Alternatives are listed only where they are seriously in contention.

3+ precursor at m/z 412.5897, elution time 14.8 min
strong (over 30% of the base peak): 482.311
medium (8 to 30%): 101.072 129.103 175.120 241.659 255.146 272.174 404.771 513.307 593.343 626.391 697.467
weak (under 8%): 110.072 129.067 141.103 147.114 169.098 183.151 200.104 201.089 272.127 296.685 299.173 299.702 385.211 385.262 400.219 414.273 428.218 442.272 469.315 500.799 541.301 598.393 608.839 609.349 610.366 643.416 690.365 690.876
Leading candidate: IKAEALQPLPR
Confidence: 99%
Mods: none
Calculated mass: 1234.7398 Da
Precursor error: +6.1 ppm
Protein: L-aspartate oxidase (DEACI_0555, A0A8S0WVX0)
Protein positions: 401-411
Species: Acididesulfobacillus acetoxydans
Neutral mass: 1234.747 Da
Order taken from the database: I1-E4
Marked peaks:
| m/z | ion |
|---|---|
| 101.072 | imm(Q) |
| 175.120 | y1 |
| 201.089 | internal AE |
| 241.659 | y4++ |
| 255.146 | y2-NH3 |
| 272.127 | internal AEA |
| 272.174 | y2 |
| 385.211 | internal AEAL |
| 385.262 | y3 |
| 400.219 | internal KAEA |
| 414.273 | a4 |
| 442.272 | b4 |
| 482.311 | y4 |
| 513.307 | b5 |
| 593.343 | y5-NH3 |
| 598.393 | a6 |
| 610.366 | y5 |
| 626.391 | b6 |

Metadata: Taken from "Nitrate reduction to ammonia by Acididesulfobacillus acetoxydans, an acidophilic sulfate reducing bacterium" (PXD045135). Biological source: Acididesulfobacillus acetoxydans. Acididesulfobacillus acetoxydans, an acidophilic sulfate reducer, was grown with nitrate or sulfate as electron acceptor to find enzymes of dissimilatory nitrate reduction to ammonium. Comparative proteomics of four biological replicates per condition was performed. Recorded for this sample: strain: DSM 29876; material: cells; medium: anoxic basal medium with glycerol and yeast extract; time: mid-exponential phase; treatment: nitrate as electron acceptor (20 mM nitrate). Peptides were generated by digestion with trypsin. Instrument: Orbitrap Exploris 480; fragmentation: HCD.